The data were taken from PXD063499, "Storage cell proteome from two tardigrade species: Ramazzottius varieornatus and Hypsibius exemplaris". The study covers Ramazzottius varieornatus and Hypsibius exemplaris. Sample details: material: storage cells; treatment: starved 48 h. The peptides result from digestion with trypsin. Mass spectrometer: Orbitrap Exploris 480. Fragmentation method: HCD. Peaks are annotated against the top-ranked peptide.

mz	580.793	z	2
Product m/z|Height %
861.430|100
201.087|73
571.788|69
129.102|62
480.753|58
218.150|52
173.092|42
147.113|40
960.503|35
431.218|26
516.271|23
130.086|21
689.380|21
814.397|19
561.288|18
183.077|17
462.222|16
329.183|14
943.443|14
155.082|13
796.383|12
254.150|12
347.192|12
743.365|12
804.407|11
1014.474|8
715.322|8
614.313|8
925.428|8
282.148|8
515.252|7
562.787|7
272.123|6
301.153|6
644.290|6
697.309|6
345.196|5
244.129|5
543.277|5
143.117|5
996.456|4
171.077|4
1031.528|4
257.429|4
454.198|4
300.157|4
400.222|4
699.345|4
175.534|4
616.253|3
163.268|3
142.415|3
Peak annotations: y1 at 147.113, y2 at 218.150, y3 at 347.192, y4 at 462.222, y5 at 561.288, y6 at 689.380, y6++ at 345.196, y7 at 804.407, y8 at 861.430, y8++ at 431.218, y9 at 960.503, y9++ at 480.753, y10 at 1031.528, y10++ at 516.271, b2 at 201.087, b3 at 300.157, b8 at 814.397, b9 at 943.443, b10 at 1014.474, y1-H2O at 129.102, y1-NH3 at 130.086, y3-H2O at 329.183, y5-H2O at 543.277, b2-H2O at 183.077, b3-H2O at 282.148, b5-H2O at 454.198, b8-H2O at 796.383, b9-H2O at 925.428, b10-H2O at 996.456, a2 at 173.092, p-H2O++ at 571.788, internal DK at 244.129, internal VGD at 272.123, internal GDK at 301.153, internal VGDK at 400.222
Best candidate: EAVGDKVDEAK
Confidence: firm, 99%
Modifications: none; Elemental formula: C48H81N13O20; Theoretical neutral mass: 1159.5721 Da; Share of listed intensity explained: 88%; Backbone bonds with an ion: 10 of 10; Protein: LEA2 (RvY_18279-1, A0A1D1WA76); Location: 174-184; Protein's organism: Ramazzottius varieornatus; Residues the ladder does not order: none